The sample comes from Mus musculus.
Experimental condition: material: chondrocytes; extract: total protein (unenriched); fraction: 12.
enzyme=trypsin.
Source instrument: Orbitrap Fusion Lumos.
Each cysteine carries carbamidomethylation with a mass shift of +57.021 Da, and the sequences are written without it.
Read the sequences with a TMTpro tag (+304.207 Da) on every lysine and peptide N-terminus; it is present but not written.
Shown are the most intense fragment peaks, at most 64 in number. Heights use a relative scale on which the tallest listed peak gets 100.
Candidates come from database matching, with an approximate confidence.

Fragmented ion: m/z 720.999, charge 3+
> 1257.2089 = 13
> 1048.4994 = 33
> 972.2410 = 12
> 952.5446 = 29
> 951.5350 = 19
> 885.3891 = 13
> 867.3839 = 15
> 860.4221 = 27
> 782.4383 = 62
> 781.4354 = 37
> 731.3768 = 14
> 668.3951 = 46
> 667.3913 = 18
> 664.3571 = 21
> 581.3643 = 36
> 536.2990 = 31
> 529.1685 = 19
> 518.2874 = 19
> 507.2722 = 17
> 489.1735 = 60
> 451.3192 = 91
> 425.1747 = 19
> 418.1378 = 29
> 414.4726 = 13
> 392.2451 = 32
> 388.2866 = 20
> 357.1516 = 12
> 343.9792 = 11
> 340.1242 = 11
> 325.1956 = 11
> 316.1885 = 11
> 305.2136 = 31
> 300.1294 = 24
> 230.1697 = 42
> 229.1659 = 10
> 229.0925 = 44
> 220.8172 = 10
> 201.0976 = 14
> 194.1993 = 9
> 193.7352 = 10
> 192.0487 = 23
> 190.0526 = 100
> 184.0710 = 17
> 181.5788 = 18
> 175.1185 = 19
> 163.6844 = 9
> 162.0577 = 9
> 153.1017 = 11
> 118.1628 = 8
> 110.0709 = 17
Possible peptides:
1. SGSM[Oxidation]DSPMSTENNSQLR | 0.90
PTMs: oxidation on M4; Calculated mass: 2159.9748 Da; Intensity explained: 19%; Bonds covered: 7 of 16; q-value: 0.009; Organism: Mus musculus; Neutral mass: 2159.975 Da; Residues the ladder does not order: G2-S3, M4-S6, P7-M8, S9-T10, N12-L16
Peak identities: 175.12 = y1; 305.21 = cleaved tag; 392.25 = b1; 518.29 = b3-H2O; 536.30 = b3; 731.38 = y6; 860.42 = y7; 867.38 = b6-H2O; 885.39 = b6; 1048.50 = y9